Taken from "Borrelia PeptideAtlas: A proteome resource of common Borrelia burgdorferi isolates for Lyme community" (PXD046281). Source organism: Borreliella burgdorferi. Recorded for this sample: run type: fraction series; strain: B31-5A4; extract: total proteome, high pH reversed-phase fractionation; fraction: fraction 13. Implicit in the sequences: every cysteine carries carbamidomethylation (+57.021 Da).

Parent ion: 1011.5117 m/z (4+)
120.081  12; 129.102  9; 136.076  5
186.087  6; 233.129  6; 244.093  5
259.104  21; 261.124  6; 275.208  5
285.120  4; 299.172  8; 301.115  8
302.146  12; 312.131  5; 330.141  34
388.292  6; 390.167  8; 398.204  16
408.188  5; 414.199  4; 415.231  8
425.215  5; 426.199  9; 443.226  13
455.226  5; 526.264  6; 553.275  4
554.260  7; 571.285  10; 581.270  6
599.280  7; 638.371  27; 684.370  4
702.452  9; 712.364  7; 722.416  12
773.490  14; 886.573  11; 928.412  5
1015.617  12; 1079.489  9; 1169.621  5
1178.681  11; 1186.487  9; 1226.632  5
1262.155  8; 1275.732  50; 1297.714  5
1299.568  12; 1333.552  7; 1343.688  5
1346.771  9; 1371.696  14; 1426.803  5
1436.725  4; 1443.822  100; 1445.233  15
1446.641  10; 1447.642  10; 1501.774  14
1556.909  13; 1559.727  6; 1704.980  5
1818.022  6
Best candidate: GSNALGAGDQGIIFGYACDETKNFLPAPYELANSILKK, very strong
Elemental formula: C181H280N46O57S
Error: +0.8 ppm
Explained intensity: 78%
Precursor neutral mass: 4042.018 Da
Order not fixed by the main ion series: G1-N3, G6-A7, G8-G11, G15-K22, N23-F24, N33-I35
Fragment annotation: 275.208 = y2, 388.292 = y3, 702.452 = y6, 773.490 = y7, 886.573 = y8, 1015.617 = y9, 1178.681 = y10, 1275.732 = y11, 638.371 = y11^2, 1346.771 = y12, 1443.822 = y13, 722.416 = y13^2, 1556.909 = y14, 1818.022 = y16, 1371.696 = y24^2, 1445.233 = y25^2, 1501.774 = y26^2, 259.104 = b3, 330.141 = b4, 443.226 = b5, 571.285 = b7, 928.412 = b11, 129.102 = y1-H2O, 1426.803 = y13-NH3, 1436.725 = y25-NH3^2, 312.131 = b4-H2O, 425.215 = b5-H2O, 426.199 = b5-NH3, 553.275 = b7-H2O, 554.260 = b7-NH3, 302.146 = a4, 415.231 = a5, 186.087 = internal NA, 233.129 = internal PY-CO, 244.093 = internal DQ, 261.124 = internal PY, 299.172 = internal NAL, 301.115 = internal GDQ, 390.167 = internal PYE, 414.199 = internal DQGI, 120.081 = Imm-F, 136.076 = Imm-Y